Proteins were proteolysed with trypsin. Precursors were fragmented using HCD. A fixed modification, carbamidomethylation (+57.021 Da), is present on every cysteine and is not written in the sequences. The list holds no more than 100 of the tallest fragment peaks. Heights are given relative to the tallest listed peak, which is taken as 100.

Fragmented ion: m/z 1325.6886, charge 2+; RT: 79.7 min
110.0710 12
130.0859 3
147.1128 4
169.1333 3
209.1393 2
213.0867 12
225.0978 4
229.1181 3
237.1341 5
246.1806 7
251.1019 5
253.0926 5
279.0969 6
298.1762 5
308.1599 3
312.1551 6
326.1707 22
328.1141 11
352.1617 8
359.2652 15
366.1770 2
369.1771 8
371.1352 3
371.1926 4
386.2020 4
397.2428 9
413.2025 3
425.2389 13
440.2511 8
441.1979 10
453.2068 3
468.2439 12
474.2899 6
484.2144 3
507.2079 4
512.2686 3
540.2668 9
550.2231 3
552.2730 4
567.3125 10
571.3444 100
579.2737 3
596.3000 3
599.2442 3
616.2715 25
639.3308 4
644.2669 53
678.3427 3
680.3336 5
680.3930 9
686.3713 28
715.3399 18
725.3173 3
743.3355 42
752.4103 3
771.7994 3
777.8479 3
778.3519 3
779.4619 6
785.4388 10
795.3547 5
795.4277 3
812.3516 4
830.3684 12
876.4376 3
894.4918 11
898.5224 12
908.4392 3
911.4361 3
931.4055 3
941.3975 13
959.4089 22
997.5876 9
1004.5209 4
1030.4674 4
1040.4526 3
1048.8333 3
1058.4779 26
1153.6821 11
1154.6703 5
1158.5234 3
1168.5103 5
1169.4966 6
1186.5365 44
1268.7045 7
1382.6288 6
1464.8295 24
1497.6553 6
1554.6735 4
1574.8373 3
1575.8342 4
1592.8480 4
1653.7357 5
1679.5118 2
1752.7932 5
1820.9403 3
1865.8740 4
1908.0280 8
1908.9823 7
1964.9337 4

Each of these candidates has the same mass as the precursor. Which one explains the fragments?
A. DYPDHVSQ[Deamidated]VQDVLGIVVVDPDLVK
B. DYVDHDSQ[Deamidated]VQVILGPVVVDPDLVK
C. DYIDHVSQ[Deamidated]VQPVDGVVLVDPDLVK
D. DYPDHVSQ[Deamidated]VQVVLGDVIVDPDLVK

C.

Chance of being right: 99%
Identified fragments: immonium H at 110.0710 | y1-NH3 at 130.0859 | y1 at 147.1128 | int. HV-CO at 209.1393 | int. DP at 213.0867 | int. DH-CO at 225.0978 | int. ID at 229.1181 | int. HV at 237.1341 | y2 at 246.1806 | a2 at 251.1019 | int. DH at 253.0926 | b2 at 279.0969 | int. PVD at 312.1551 | int. PDL at 326.1707 | int. DPD at 328.1141 | int. DHV at 352.1617 | y3 at 359.2652 | int. IDH at 366.1770 | int. PVDG at 369.1771 | int. VDGV at 371.1926 | int. LVDP at 425.2389 | int. DPDL at 441.1979 | int. HVSQ[Deamidated] at 453.2068 | int. PVDGV at 468.2439 | y4 at 474.2899 | b4 at 507.2079 | int. PVDGVV at 567.3125 | y5 at 571.3444 | a5 at 616.2715 | b5 at 644.2669 | y6 at 686.3713 | a6 at 715.3399 | b6-H2O at 725.3173 | b6 at 743.3355 | y7 at 785.4388 | b7-H2O at 812.3516 | b7 at 830.3684 | y8 at 898.5224 | b8-H2O at 941.3975 | b8 at 959.4089 | y9 at 997.5876 | b9 at 1058.4779 | y11 at 1153.6821 | b10 at 1186.5365 | y12 at 1268.7045 | y14 at 1464.8295 | y18 at 1908.0280